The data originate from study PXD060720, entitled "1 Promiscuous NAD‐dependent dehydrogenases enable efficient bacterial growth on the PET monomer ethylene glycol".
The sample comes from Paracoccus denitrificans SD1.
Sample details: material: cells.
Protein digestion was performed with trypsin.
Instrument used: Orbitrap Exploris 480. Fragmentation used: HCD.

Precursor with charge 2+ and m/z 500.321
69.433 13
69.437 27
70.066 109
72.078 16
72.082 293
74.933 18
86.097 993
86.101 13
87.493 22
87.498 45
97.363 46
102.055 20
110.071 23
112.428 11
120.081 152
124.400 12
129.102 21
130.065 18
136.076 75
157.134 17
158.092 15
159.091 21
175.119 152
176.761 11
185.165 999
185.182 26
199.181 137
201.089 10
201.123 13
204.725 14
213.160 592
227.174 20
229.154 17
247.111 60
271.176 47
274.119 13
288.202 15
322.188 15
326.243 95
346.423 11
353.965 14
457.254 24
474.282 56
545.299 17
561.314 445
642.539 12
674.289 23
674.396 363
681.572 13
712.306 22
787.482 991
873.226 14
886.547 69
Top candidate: LVLISWLR, probability 0.99
Modifications: none | Theoretical neutral mass: 998.6277 Da | Bond coverage: 7 of 7 | Source protein: DUF484 family protein (Pden_2500, A1B4Z3) | Protein positions: 228-235 | Taxon: Paracoccus denitrificans | Measured neutral mass: 998.627 Da | Order not shown by the fragments: none
Interpreted peaks: V immonium = 72.082 | L/I immonium = 86.097 | y1-NH3 = 158.092 | W immonium = 159.091 | y1 = 175.119 | a2 = 185.165 | LI-CO internal = 199.181 | IS internal = 201.123 | b2 = 213.160 | LI internal = 227.174 | y2-NH3 = 271.176 | SW internal = 274.119 | y2 = 288.202 | b3 = 326.243 | y3-NH3 = 457.254 | y3 = 474.282 | y4 = 561.314 | y5 = 674.396 | y6 = 787.482 | y7 = 886.547